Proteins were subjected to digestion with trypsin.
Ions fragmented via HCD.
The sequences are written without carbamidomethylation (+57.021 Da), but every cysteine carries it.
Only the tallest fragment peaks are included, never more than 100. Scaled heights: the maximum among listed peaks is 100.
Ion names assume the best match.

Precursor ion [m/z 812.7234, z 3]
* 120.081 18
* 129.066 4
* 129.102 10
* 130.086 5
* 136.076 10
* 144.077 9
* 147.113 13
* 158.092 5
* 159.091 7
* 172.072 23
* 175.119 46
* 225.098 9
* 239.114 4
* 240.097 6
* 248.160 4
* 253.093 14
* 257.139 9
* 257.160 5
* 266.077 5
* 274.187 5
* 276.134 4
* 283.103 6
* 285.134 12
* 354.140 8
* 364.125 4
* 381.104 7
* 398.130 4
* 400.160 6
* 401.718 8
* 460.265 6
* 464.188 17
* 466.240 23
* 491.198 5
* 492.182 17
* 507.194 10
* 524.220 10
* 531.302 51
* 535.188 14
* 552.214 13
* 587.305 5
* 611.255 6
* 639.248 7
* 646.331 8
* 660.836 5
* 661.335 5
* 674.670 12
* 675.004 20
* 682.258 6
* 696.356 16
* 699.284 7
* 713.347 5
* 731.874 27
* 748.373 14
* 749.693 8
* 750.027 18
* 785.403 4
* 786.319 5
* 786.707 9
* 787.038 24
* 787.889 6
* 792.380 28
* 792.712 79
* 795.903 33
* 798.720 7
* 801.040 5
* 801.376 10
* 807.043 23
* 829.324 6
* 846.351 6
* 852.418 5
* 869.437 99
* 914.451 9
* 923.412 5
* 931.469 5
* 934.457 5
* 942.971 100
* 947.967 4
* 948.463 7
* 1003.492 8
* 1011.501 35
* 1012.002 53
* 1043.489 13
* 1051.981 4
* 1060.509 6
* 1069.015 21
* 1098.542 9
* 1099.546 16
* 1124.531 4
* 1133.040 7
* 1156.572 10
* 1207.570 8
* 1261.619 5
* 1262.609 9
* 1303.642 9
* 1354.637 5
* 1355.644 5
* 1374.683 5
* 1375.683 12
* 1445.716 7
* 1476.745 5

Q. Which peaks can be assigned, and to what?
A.
m/z 175.119: y1
m/z 274.187: y2
m/z 460.265: y3
m/z 531.302: y4
m/z 646.331: y5
m/z 401.718: y6 2+
m/z 931.469: y7
m/z 466.240: y7 2+
m/z 1060.509: y8
m/z 587.305: y9 2+
m/z 660.836: y10 2+
m/z 696.356: y11 2+
m/z 731.874: y12 2+
m/z 795.903: y13 2+
m/z 869.437: y14 2+
m/z 942.971: y15 2+
m/z 1011.501: y16 2+
m/z 674.670: y16 3+
m/z 1069.015: y17 2+
m/z 1133.040: y18 2+
m/z 172.072: b1
m/z 552.214: b4
m/z 699.284: b5
m/z 846.351: b6
m/z 158.092: y1-NH3
m/z 257.160: y2-NH3
m/z 785.403: y6-NH3
m/z 914.451: y7-NH3
m/z 1043.489: y8-NH3
m/z 1156.572: y9-NH3
m/z 1303.642: y10-NH3
m/z 1374.683: y11-NH3
m/z 1445.716: y12-NH3
m/z 934.457: y15-NH3 2+
m/z 1124.531: y18-NH3 2+
m/z 283.103: b2-NH3
m/z 398.130: b3-NH3
m/z 535.188: b4-NH3
m/z 682.258: b5-NH3
m/z 829.324: b6-NH3
m/z 144.077: a1
m/z 524.220: a4
m/z 807.043: parent-NH3 3+
m/z 225.098: int. DH-CO
m/z 253.093: int. DH
m/z 257.139: int. HF-CO
m/z 276.134: int. FQ
m/z 285.134: int. HF
m/z 400.160: int. DHF
m/z 120.081: immonium F
m/z 159.091: immonium W
m/z 661.335: y10 2+ M+1
m/z 675.004: y16 3+ M+1
m/z 1012.002: y16 2+ M+1

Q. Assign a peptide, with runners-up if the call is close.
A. (+43.01)-QQDHFFQAAFLEERDAWVR
Certainty: secure